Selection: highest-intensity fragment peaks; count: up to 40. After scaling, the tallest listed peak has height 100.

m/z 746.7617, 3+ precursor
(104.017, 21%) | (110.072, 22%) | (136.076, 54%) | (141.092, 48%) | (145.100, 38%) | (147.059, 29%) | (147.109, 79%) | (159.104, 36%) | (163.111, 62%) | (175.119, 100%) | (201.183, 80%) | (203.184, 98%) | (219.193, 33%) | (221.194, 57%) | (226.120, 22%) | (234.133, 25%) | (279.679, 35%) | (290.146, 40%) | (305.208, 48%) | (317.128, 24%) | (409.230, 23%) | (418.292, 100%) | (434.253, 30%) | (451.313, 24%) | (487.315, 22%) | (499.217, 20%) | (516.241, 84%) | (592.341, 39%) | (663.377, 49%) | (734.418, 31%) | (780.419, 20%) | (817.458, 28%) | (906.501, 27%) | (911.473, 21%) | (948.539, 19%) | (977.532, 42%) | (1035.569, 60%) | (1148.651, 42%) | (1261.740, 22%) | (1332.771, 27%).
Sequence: [+304.2054]-LC[+71.0371]AATAAILSK[+304.2054]PEDR
Estimated probability: 0.90
Mods: an iTRAQ 8-plex tag on the N-terminus, propionamide on C2 and an iTRAQ 8-plex tag on K11
Formula: C83[13C]14H168N26[15N]2O29S
Share of listed intensity explained: 45%
Observed mass: 2237.263 Da
Residues the ladder does not order: T5-A6, P12-E13
Marked peaks: {"175.119": "y1+", "290.146": "y2+", "516.241": "y4+", "948.539": "y5+", "1035.569": "y6+", "1148.651": "y7+", "1261.740": "y8+", "1332.771": "y9+", "418.292": "b1+", "592.341": "b2+", "663.377": "b3+", "734.418": "b4+", "906.501": "b6+", "977.532": "b7+", "499.217": "y4-NH3+", "817.458": "b5-H2O+", "317.128": "internal C[+71.0371]AA"}

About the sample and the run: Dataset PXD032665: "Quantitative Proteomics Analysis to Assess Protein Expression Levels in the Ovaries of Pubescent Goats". The sample material stems from Capra hircus. Experimental condition: strain: Anhui white goat; material: ovary; itraq mix: prepubertal and pubertal ovaries. The protein sample was treated with trypsin for digestion. Source instrument: Q Exactive HF.